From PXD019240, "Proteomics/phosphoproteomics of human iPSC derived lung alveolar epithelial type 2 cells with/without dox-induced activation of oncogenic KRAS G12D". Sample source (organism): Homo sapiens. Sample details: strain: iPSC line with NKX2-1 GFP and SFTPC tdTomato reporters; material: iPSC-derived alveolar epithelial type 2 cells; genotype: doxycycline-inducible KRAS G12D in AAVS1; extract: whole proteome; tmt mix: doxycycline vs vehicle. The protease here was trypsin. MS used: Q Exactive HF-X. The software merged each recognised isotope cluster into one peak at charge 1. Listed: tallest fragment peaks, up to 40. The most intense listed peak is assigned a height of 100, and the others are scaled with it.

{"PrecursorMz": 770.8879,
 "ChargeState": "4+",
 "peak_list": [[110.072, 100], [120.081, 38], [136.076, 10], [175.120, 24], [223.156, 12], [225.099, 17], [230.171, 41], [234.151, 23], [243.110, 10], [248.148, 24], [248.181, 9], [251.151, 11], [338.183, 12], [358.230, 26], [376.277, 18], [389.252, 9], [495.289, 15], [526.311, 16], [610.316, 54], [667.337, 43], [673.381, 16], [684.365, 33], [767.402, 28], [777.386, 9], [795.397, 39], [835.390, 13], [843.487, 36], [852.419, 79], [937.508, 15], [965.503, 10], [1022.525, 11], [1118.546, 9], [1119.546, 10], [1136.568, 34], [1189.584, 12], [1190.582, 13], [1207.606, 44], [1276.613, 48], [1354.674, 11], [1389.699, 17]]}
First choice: [TMT6plex]-GAHN[Deamidated]GQGLGNAFLSHISAC[Carbamidomethyl]DGIFHLTR (0.99)
Backbone bonds with an ion: 20 of 26
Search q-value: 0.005
Order not shown by the fragments: G1-A2, L13-H15, C19-D20, G21-I22, L25-T26
Peak labels:
y1	175.120
y3	389.252
y4	526.311
y5	673.381
y7	843.487
y9	1118.546
y10	1189.584
y11	1276.613
y12	1389.699
b2	358.230
b3	495.289
b3++	248.148
b4	610.316
b5	667.337
b6	795.397
b7	852.419
b8	965.503
b9	1022.525
b10	1136.568
b11	1207.606
b12	1354.674
b6-H2O	777.386
b7-NH3	835.390
b11-NH3	1190.582
a6	767.402
a8	937.508
int HI-CO	223.156
int SH	225.099
int GQG	243.110
int HI	251.151
int LSH	338.183
imm(H)	110.072
imm(F)	120.081
tag ion	230.171
y9 M+1	1119.546